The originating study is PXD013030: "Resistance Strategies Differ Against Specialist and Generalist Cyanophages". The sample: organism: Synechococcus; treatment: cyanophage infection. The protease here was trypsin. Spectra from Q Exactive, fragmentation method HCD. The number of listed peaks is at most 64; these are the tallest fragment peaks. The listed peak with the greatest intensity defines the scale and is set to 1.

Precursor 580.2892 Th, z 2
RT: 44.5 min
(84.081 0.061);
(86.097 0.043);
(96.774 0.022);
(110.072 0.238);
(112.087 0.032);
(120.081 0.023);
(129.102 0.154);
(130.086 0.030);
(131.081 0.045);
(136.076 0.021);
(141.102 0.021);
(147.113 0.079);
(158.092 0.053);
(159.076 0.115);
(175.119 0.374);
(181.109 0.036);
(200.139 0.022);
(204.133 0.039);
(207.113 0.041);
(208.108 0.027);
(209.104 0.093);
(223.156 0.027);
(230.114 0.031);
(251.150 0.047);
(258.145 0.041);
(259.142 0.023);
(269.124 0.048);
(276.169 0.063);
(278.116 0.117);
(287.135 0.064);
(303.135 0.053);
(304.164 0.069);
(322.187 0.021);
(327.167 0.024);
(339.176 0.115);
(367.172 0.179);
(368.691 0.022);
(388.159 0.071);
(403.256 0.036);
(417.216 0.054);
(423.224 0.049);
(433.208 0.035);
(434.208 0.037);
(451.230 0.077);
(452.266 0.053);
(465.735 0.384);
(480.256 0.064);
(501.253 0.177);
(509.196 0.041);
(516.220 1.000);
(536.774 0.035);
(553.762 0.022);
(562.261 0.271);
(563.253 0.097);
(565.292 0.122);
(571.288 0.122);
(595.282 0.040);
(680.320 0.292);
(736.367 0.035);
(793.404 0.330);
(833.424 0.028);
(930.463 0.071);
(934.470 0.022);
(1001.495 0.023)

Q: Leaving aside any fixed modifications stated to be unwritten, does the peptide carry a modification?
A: None to report.

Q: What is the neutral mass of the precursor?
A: Multiplying (m/z − 1.00728) by 2 gives a neutral mass of 1158.564 Da.

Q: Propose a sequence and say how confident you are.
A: SAAHLDSTTTR
Conf.: 0.99

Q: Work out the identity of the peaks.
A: Imm-L/I = 86.097, Imm-H = 110.072, Imm-R-NH3 = 112.087, a2 = 131.081, y1-NH3 = 158.092, b2 = 159.076, y1 = 175.119, internal AH-CO = 181.109, internal AH = 209.104, internal HL-CO = 223.156, b3 = 230.114, internal HL = 251.150, y2-NH3 = 259.142, y2 = 276.169, internal AHL = 322.187, a4 = 339.176, b4 = 367.172, y8²⁺ = 465.735, b5 = 480.256, y9²⁺ = 501.253, y10²⁺ = 536.774, y5 = 565.292, precursor-H2O²⁺ = 571.288, b6 = 595.282, y6 = 680.320, y7 = 793.404, y8 = 930.463, y9 = 1001.495

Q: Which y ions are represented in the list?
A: y1, y2, y5, y6, y7, y8, y9 and y10.